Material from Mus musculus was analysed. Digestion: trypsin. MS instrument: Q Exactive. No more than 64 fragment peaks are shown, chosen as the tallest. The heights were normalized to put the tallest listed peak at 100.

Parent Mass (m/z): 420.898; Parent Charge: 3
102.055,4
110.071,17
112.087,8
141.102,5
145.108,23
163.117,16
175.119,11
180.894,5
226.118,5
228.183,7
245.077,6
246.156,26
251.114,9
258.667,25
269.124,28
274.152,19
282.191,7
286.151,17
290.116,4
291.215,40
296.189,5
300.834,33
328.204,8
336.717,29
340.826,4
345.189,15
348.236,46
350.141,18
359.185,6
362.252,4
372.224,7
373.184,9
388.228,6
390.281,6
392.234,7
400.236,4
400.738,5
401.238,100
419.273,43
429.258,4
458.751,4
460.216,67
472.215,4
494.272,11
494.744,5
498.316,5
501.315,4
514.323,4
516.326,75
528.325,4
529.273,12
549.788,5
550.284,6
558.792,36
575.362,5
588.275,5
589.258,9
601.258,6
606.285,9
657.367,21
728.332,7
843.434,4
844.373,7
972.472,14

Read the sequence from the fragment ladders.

For precursor m/z 420.898 and charge 3+: neutral mass 1259.672 Da.

y fragments, read from the C-terminus, starting with one water and one proton (19.018):
y1 291.215: +272.197 = K(+144.10)
y2 348.236: +57.021 = G
y3 419.273: +71.037 = A
y4 516.326: +97.053 = P
From the last y ion to the whole peptide (MH+): 744.35 = a gap of unknown composition

b series read N-terminus first; origin at a proton (1.007):
b1 274.152: +273.145 = E with the terminal +144.10
b2 345.189: +71.037 = A
b3 460.216: +115.027 = D
b4 589.258: +129.042 = E

Given the precursor mass, the b ion at 589.258 and the y ion at 516.326 break bonds that are 156.10 apart: R

The peptide in the match is [+144.1021]-EADERPAGK[+144.1021], at 1259.671 Da by calculation.

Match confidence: very strong
Fragment annotation: y1 +K[+144.1021] (291.215), y2 +G (348.236), y3 +A (419.273), y4 +P (516.326), y4(2+) (258.667), y5(2+) +R (336.717), y6(2+) +E (401.238), y7(2+) +D (458.751), y8(2+) +A (494.272), b1 +[+144.1021]-E (274.152), b2 +A (345.189), b3 +D (460.216), b4 +E (589.258), b5(2+) +R (373.184), y4-H2O (498.316), y5-NH3(2+) (328.204), y6-H2O(2+) (392.234), b5-NH3 (728.332), a1 (246.156), int. PAG (226.118), int. DE (245.077), int. ER (286.151), int. ADER (472.215), E immonium (102.055), R-NH3 immonium (112.087), intact tag (145.108)